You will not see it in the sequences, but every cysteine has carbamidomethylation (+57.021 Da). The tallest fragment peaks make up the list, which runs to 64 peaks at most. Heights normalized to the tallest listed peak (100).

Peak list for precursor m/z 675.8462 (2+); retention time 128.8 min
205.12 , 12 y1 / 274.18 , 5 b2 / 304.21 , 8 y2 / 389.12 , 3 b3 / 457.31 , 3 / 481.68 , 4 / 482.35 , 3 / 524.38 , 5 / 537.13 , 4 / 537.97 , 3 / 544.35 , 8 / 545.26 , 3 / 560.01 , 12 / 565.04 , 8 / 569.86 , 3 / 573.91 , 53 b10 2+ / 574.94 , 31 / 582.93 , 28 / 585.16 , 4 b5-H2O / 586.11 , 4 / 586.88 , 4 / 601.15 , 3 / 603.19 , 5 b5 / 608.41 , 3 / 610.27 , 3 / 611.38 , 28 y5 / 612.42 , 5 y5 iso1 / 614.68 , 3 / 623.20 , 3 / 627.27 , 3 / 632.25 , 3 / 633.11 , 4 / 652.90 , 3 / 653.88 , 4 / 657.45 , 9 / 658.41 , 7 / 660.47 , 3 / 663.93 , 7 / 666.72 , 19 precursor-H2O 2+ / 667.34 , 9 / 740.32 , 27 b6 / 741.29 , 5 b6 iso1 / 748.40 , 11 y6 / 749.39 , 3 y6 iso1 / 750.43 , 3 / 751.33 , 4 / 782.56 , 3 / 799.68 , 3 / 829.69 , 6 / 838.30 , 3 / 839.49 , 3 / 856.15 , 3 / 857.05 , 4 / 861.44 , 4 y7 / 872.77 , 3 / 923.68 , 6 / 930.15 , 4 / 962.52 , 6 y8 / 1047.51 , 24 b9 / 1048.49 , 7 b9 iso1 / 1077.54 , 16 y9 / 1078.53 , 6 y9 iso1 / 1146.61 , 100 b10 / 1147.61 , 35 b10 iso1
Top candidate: SWDTLHPPLVW 0.99
Mods: none
Monoisotopic mass: 1349.6768 Da
Matched intensity: 62%
From protein: Alpha-2-antiplasmin (SERPINF2, P08697)
Residues: 318-328
Organism: Homo sapiens

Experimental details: Taxon: Homo sapiens. Experimental condition: method: Orbitrap Fusion Lumos, chymotrypsin digest, CID. Digestion: chymotrypsin. Frag. method: CID. Fragment masses are of low resolution, good to about 0.5 m/z.